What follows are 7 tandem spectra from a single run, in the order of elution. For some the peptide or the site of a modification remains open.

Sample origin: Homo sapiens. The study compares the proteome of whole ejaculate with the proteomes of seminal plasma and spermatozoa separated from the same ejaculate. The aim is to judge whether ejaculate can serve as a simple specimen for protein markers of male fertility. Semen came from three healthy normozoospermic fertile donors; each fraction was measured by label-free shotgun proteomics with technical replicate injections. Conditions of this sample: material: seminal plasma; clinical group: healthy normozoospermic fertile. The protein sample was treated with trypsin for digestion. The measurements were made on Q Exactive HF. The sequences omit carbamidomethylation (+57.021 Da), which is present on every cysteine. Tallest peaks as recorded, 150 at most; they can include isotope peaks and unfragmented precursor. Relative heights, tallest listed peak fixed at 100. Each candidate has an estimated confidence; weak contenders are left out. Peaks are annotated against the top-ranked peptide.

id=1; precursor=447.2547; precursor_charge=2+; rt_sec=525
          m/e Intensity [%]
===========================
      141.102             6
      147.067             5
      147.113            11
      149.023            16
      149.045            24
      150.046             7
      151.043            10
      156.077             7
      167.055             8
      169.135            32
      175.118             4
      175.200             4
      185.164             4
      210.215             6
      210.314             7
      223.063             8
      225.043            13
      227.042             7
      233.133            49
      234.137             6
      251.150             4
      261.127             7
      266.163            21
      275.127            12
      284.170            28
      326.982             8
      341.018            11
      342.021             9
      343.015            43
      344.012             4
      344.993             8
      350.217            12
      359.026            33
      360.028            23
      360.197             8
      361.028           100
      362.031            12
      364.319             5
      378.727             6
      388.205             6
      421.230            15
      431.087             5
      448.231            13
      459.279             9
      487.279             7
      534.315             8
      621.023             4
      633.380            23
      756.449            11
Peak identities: y1 +K at 147.113, y2 +H at 284.170, y3 +H at 421.230, y4 +I at 534.315, y5 +V at 633.380, b2 +M[Oxidation]I at 261.127, b3 +V at 360.197, y2-18 at 266.163, a2 at 233.133, internal VIH at 350.217, internal VIHH at 487.279, a2 iso1 at 234.137
Peptide call: M[Oxidation]IVIHHK
Confidence: 0.99
Calculated monoisotopic mass: 892.4953 Da | Neutral mass: 892.495 Da

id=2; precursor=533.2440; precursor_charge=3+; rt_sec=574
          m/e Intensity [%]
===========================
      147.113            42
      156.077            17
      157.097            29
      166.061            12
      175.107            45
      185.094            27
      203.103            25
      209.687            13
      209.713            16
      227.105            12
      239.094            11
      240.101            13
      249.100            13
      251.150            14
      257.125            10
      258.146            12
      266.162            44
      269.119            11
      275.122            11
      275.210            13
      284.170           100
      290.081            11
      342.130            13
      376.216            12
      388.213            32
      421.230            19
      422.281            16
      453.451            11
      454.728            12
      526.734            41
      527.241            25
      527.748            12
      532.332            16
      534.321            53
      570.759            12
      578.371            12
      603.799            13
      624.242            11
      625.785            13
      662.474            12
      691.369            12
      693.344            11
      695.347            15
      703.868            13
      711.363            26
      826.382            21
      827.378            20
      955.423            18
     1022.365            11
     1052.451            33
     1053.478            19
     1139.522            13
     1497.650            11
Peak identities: no assignments
Peptide call: no reliable match
Neutral mass: 1596.710 Da

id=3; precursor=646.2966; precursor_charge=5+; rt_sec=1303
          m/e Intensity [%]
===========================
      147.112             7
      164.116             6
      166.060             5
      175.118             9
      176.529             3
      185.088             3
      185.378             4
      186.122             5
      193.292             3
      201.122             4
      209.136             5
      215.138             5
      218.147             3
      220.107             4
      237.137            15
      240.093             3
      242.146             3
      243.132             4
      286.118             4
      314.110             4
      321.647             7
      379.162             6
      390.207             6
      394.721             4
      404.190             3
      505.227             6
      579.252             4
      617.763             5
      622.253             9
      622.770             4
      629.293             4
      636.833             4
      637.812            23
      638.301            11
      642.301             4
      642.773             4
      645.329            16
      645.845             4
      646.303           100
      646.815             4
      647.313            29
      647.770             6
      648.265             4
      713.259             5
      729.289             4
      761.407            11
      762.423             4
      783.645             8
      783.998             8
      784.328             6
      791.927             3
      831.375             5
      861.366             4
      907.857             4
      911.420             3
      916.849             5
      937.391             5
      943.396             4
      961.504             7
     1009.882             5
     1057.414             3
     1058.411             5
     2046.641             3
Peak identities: y1 +R at 175.118, y3 +QS at 390.207, y4 +D at 505.227, y5 +H at 642.301, y5(2+) at 321.647, y6(2+) +D at 379.162, y8 +AN[Deamidated] at 943.396, y9 +D at 1058.411, y10(2+) +V at 579.252, y12(2+) +YH at 729.289, y14(2+) +YT at 861.366, b2 +GK at 186.122
Peptide call: GKQQTESKGSFSIQYTYHVDAN[Deamidated]DHDQSR
Confidence: 0.85
Runners-up: none of these, 0.15
Calculated monoisotopic mass: 3226.4552 Da | Neutral mass: 3226.447 Da

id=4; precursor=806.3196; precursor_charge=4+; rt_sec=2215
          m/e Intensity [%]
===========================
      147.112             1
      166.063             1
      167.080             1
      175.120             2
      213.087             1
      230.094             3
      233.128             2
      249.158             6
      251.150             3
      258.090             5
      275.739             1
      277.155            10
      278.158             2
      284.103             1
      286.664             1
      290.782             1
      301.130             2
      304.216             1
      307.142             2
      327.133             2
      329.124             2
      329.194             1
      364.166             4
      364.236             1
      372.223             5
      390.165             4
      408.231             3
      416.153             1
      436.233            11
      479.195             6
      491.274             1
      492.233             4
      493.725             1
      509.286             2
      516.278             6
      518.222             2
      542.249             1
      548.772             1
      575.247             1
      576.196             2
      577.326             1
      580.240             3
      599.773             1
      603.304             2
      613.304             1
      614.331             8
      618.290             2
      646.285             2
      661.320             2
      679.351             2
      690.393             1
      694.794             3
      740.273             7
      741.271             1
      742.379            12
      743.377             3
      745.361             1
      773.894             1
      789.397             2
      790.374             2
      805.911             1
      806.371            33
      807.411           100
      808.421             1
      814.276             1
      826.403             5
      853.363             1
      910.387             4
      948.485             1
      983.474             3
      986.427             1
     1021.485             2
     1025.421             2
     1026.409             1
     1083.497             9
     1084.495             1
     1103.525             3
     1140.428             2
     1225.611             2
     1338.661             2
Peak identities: y1 +K at 147.112, y2 +C at 307.142, y3 +G at 364.166, y4 +N[Deamidated] at 479.195, y5 +T at 580.240, y6 +C at 740.273, y7 +L at 853.363, y8 +G at 910.387, y9 +D at 1025.421, y10 +D at 1140.428, b2 +LY at 277.155, b9 at 1021.485, a2 at 249.158, internal PDN at 327.133, internal PYE at 390.165, internal PYEQ at 518.222, internal PYEQG at 575.247, internal PCASC at 576.196, internal PYEQGA at 646.285, b2 iso1 at 278.158, y6 iso1 at 741.271
Peptide call: LYVPYEQGAPCASCPDNCDDGLCTN[Deamidated]GCK
Confidence: 0.90
Calculated monoisotopic mass: 3221.2505 Da | Neutral mass: 3221.249 Da

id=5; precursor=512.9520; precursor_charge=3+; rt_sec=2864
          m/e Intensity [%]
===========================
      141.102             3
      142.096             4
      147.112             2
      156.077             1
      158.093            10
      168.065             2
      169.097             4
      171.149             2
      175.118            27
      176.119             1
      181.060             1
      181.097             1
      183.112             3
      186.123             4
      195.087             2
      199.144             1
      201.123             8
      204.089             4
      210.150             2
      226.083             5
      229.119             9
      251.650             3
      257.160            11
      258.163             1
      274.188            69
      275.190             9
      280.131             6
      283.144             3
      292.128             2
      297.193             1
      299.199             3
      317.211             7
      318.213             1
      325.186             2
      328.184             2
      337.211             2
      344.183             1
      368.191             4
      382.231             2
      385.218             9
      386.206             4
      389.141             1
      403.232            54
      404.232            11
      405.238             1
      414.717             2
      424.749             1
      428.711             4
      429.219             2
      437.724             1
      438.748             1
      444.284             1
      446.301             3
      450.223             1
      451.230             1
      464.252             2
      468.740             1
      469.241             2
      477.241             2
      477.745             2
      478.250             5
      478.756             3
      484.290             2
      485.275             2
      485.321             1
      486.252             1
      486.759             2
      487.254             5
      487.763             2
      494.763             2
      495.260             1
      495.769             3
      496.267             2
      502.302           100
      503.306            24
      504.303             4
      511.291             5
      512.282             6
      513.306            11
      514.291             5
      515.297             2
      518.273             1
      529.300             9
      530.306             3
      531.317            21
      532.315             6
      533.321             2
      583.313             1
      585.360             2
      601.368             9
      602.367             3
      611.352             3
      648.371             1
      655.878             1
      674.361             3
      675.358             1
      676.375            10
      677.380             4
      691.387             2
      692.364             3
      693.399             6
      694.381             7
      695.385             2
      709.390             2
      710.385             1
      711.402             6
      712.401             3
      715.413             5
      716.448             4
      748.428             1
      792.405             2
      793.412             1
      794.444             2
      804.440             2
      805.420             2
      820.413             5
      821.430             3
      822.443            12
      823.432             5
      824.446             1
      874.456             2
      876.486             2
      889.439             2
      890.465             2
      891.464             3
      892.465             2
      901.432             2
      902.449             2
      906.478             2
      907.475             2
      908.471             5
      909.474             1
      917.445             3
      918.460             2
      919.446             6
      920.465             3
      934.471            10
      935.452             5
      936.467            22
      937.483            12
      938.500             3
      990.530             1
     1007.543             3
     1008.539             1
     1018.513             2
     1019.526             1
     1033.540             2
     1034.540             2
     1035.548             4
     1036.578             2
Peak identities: y1 +K at 147.112, y6 at 691.387, y7 +N at 805.420, y8 +M at 936.467, y8(2+) at 468.740, y9 +V at 1035.548, y9(2+) at 518.273, y12(2+) +STK at 676.375, y6-17 at 674.361, y8-18 at 918.460, y8-17 at 919.446, y9-17 at 1018.513, b8-17(2+) at 414.717, y8(2+) iso1 at 469.241, y6-17 iso1 at 675.358
Peptide call: AISTKVMNSAVMRK isolated at M+1
Confidence: 0.60
Runners-up: none of these, 0.40
Neutral mass: 1535.834 Da (M+1 peak)

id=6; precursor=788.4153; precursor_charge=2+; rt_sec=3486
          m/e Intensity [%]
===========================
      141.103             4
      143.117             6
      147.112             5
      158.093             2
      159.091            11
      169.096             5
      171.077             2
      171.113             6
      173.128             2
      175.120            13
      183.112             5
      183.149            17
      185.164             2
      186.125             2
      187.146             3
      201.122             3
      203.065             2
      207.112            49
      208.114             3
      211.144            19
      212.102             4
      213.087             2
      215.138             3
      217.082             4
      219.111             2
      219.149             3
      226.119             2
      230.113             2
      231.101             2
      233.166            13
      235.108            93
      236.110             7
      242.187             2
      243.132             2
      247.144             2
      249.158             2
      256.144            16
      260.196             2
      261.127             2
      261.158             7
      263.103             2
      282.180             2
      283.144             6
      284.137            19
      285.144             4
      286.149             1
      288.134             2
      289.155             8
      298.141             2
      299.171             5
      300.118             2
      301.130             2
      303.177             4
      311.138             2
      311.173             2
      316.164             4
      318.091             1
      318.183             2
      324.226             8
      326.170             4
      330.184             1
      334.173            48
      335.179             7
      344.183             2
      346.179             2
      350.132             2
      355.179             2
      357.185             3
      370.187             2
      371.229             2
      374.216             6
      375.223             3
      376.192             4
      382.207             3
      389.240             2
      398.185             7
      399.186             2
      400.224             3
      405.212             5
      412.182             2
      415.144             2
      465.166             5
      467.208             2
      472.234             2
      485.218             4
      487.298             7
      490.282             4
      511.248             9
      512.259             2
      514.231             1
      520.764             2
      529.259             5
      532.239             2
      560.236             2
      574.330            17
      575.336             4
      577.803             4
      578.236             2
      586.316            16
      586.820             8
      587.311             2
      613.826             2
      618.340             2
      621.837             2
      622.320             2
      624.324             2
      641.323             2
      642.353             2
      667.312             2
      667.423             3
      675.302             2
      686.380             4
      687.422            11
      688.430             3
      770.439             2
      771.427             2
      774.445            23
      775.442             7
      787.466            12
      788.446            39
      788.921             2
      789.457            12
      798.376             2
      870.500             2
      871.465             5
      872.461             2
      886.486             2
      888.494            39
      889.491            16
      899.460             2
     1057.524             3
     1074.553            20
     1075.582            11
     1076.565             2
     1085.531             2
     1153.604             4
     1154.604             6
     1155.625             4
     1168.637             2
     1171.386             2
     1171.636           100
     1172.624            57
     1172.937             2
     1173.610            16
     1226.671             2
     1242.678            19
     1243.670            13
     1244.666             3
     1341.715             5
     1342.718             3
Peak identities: y1 +R at 175.120, y2 +Q at 303.177, y3 +A at 374.216, y4 +L at 487.298, y5 +S at 574.330, y6 +L at 687.422, y7 +S at 774.445, y8 +N at 888.494, y9 +W at 1074.553, y10 +P at 1171.636, y10(2+) at 586.316, y11 +A at 1242.678, y11(2+) at 621.837, y12 +V at 1341.715, b2 +SF at 235.108, b3 +V at 334.173, b4 +A at 405.212, y1-17 at 158.093, y3-17 at 357.185, y8-17 at 871.465, y9-17 at 1057.524, y10-18 at 1153.604, y10-17 at 1154.604, y10-17(2+) at 577.803, b3-18 at 316.164, a2 at 207.112, internal AP-28 at 141.103, internal VA-28 at 143.117, internal AP at 169.096, internal VA at 171.113, internal SL-28 at 173.128, internal SL-18 at 183.112, internal SL at 201.122, internal FV-28 at 219.149, internal FV at 247.144, internal PW-28 at 256.144, internal PW at 284.137, internal WN at 301.130, internal FVA at 318.183, internal APW at 355.179, internal PWN at 398.185, internal PWNS at 485.218, Imm-W at 159.091, a2 iso1 at 208.114, b2 iso1 at 236.110, internal PW iso1 at 285.144, internal PW iso2 at 286.149, b3 iso1 at 335.179, y3 iso1 at 375.223, internal PWN iso1 at 399.186, y5 iso1 at 575.336, y10(2+) iso1 at 586.820, y6 iso1 at 688.430, y7 iso1 at 775.442, y8-17 iso1 at 872.461, y8 iso1 at 889.491, y12 iso1 at 1342.718
Peptide call: SFVAPWNSLSLAQR
Confidence: 0.99
Calculated monoisotopic mass: 1574.8205 Da | Neutral mass: 1574.816 Da

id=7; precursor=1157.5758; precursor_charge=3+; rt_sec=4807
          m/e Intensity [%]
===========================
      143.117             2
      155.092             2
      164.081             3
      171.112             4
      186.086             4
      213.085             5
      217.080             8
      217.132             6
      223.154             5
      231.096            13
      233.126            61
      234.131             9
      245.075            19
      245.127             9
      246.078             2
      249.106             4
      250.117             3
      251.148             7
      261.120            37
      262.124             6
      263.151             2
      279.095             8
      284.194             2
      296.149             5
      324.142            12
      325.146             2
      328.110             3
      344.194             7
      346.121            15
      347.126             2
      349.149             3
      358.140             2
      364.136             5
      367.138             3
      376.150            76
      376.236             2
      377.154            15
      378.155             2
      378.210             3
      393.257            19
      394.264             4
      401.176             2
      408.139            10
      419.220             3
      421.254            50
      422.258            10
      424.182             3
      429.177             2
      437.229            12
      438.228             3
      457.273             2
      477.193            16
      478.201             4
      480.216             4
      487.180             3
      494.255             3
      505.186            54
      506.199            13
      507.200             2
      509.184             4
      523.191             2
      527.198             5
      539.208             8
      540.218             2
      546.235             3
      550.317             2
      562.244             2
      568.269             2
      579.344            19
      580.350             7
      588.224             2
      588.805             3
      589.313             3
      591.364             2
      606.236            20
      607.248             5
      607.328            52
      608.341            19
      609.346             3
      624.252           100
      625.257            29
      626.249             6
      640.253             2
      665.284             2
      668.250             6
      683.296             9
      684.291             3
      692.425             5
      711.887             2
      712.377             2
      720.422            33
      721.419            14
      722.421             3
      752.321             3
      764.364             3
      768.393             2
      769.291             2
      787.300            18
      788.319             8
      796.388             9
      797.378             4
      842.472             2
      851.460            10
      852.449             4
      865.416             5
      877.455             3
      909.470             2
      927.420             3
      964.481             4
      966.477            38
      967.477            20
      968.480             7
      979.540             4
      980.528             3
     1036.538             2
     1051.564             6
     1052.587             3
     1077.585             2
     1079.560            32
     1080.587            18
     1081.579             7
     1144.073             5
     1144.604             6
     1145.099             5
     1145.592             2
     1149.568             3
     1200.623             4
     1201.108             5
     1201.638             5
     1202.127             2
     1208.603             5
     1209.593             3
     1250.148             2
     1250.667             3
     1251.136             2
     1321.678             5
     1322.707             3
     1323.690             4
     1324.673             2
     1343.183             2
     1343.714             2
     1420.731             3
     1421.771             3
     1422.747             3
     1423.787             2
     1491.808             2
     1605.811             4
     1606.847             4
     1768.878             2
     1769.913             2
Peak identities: y2 +ET at 249.106, y3 +D at 364.136, y4 +Y at 527.198, y5 +P at 624.252, y6 +Y at 787.300, b2 +AV at 171.112, b3 +I at 284.194, b4 +H at 421.254, b5 +W at 607.328, b6 +I at 720.422, b7 +M at 851.460, b8 +D at 966.477, b9 +I at 1079.560, b10(2+) +P at 588.805, b11 +F at 1323.690, b12 +V at 1422.747, b12(2+) at 711.887, b21(2+) at 1144.073, b22(2+) +L at 1200.623, b23(2+) +V at 1250.148, y2-18 at 231.096, y3-18 at 346.121, y4-18 at 509.184, y5-18 at 606.236, y6-18 at 769.291, a2 at 143.117, a4 at 393.257, a9 at 1051.564, internal PFV at 344.194, internal ANY at 349.149, internal PYD at 376.150, internal YDE at 408.139, internal YPY at 424.182, internal IHW at 437.229, internal PYDE at 505.186, internal YPYD at 539.208, internal WIMD at 546.235, internal HWIM at 568.269, y3-18 iso1 at 347.126, internal PYD iso1 at 377.154, internal PYD iso2 at 378.155, a4 iso1 at 394.264, b4 iso1 at 422.258, internal IHW iso1 at 438.228, y5 iso1 at 625.257, b6 iso1 at 721.419, b6 iso2 at 722.421, b8 iso1 at 967.477, b8 iso2 at 968.480
Peptide call: AVIHWIMDIPFVLSANLHGGDLVANYPYDET
Confidence: 0.99
Calculated monoisotopic mass: 3469.7017 Da | Neutral mass: 3469.706 Da